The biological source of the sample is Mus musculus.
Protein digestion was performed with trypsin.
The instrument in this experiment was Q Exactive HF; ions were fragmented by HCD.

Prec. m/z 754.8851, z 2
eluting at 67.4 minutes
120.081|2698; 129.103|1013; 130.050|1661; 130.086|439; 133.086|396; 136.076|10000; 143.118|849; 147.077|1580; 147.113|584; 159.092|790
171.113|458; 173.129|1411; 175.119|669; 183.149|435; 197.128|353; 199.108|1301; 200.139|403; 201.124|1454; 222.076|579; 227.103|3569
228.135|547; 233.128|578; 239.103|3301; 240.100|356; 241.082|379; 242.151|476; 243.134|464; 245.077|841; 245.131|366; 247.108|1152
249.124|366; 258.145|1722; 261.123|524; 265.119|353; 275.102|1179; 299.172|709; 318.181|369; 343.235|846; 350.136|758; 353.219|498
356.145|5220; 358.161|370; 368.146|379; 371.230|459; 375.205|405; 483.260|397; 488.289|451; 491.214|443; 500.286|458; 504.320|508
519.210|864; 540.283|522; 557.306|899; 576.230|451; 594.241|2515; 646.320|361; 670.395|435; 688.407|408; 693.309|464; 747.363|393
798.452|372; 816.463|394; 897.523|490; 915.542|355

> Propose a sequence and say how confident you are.
SLGLFGIQVPEEYG
Probability: 99%

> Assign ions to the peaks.
- F immonium, 120.081
- Y immonium, 136.076
- int(LG-CO), 143.118
- int(LG), 171.113
- a2, 173.129
- int(VP), 197.128
- int(PE-CO), 199.108
- int(QV-CO), 200.139
- b2, 201.124
- int(PE), 227.103
- int(QV), 228.135
- y2, 239.103
- int(IQ), 242.151
- b3, 258.145
- int(GIQ), 299.172
- int(GLF), 318.181
- a4, 343.235
- y3-H2O, 350.136
- b4-H2O, 353.219
- int(PEE), 356.145
- y3, 368.146
- b4, 371.230
- int(GLFG), 375.205
- b5-H2O, 500.286
- int(PEEY), 519.210
- b6-H2O, 557.306
- y5-H2O, 576.230
- y5, 594.241
- b7-H2O, 670.395
- b7, 688.407
- y6, 693.309
- b8-H2O, 798.452
- b8, 816.463
- b9-H2O, 897.523

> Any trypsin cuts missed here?
No missed cleavages.